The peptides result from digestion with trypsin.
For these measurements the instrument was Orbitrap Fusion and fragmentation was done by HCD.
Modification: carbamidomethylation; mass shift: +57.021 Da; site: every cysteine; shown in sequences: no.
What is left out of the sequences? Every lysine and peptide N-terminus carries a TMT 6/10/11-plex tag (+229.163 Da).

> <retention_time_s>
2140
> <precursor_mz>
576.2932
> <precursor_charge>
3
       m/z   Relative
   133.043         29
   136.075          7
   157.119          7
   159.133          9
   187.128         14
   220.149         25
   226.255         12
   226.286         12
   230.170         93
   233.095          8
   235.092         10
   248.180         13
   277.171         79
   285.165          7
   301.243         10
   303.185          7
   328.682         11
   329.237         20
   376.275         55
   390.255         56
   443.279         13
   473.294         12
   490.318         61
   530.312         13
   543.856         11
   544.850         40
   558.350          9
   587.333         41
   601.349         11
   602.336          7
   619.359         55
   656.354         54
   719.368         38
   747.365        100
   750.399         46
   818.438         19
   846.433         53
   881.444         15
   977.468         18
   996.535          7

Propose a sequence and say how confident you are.
VNSGCVMMENK
P(correct): 99%

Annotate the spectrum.
133.04 (imm. C(cam)), 230.17 (whole tag), 301.24 (a1), 329.24 (b1), 376.28 (y1), 443.28 (b2), 473.29 (y2-NH3), 490.32 (y2), 530.31 (b3), 587.33 (b4), 601.35 (y3-H2O), 602.34 (y3-NH3), 619.36 (y3), 719.37 (a5), 747.37 (b5), 750.40 (y4), 818.44 (a6), 846.43 (b6), 881.44 (y5), 977.47 (b7)

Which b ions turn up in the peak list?
b1, b2, b3, b4, b5, b6 and b7.

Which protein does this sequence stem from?
Microtubule-actin cross-linking factor 1, isoforms 1/2/3/4/5 (MACF1, Q9UPN3), residues 5112 to 5122.

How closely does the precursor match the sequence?
Theoretical m/z = 576.2945, thus error = -2.3 ppm.

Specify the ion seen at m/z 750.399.
At m/z 750.399: y4, corresponding to the last 4 residues (MENK), charge 1+.